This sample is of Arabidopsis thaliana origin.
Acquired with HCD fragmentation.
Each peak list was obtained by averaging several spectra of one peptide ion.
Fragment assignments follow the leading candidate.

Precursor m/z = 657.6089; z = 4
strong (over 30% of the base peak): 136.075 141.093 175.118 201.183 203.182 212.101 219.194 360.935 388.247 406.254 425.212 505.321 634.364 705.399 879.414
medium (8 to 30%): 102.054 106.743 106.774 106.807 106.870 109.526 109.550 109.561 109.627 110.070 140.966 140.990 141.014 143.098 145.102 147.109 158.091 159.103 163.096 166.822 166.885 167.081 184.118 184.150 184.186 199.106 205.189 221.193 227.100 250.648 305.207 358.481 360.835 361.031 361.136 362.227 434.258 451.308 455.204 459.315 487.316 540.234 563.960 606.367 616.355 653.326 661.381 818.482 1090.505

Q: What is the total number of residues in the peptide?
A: 18 residues.

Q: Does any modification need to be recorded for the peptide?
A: Yes. The peptide carries the following: an iTRAQ 8-plex tag on the N-terminus and an iTRAQ 8-plex tag on K9.

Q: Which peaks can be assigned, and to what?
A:
- y(1), 175.118
- y(3), 425.212
- y(4), 540.234
- y(5), 653.326
- y(7), 879.414
- y(9), 1090.505
- b(1), 406.254
- b(2), 505.321
- b(3), 634.364
- b(4), 705.399
- b(5), 818.482
- y(1)-NH3, 158.091
- b(2)-H2O, 487.316
- b(3)-H2O, 616.355
- a(3), 606.367
- PEID internal, 455.204
- imm E, 102.054
- imm Y, 136.075
- whole tag, 305.207

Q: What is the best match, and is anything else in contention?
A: [iTRAQ8plex]-TVEALTEGK[iTRAQ8plex]PNPEIDSYR
Conf.: high

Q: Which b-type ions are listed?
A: b1, b2, b3, b4 and b5.

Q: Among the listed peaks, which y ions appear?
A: y1, y3, y4, y5, y7 and y9.

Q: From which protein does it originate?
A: SEC1 family transport protein SLY1 (SLY1, Q9SL48), residues 518 to 535.